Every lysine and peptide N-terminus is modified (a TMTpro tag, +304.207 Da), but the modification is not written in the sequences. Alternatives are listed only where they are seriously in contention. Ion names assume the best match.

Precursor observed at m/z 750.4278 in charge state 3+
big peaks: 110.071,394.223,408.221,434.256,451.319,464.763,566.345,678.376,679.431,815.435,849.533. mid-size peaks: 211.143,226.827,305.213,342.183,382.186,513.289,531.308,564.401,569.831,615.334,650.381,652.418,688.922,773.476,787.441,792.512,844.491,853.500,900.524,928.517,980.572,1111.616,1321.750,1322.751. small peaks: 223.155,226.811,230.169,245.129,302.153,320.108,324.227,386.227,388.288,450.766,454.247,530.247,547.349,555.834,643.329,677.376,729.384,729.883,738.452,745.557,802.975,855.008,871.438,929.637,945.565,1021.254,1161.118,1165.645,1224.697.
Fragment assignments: 110.071 immonium H; 211.143 internal IP; 245.129 internal PF; 302.153 internal MGL; 305.213 tag ion; 320.108 internal MMG; 324.227 internal IPL; 342.183 internal PLM; 382.186 internal PFH; 408.221 b4++; 434.256 b1; 451.319 y1; 464.763 b5++; 513.289 b6++; 530.247 internal PLMMG; 531.308 b2; 566.345 y2; 569.831 b7++; 643.329 internal PLMMGL; 650.381 a3; 678.376 b3; 679.431 y3; 729.384 b10++; 729.883 b10++ M+1; 787.441 a4; 792.512 y4; 815.435 b4; 849.533 y5; 900.524 a5; 928.517 b5; 980.572 y6; 1111.616 y7; 1224.697 y8; 1321.750 y9; 1322.751 y9 M+1
Proposed sequence: EPFHIPLMMGLLDK
Chance of being right: 99%
Other contenders: none
Elemental formula: C92[13C]14H171N19[15N]4O25S2
Theoretical neutral mass: 2248.2609 Da
Precursor error: +0.3 ppm
Matched intensity: 81%
Bonds covered: 13 of 13
Organism: Bdellovibrio bacteriovorus
Order not fixed by the main ion series: none

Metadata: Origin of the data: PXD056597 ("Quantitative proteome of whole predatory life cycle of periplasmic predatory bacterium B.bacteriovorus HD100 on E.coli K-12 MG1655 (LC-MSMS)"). Derived from Bdellovibrio bacteriovorus HD100. Sample details: strain: HD100 and K-12 MG1655; material: cell pellet; genotype: wild type; medium: Ca/HEPES buffer. Cleavage enzyme: trypsin. The instrument was Orbitrap Fusion Lumos.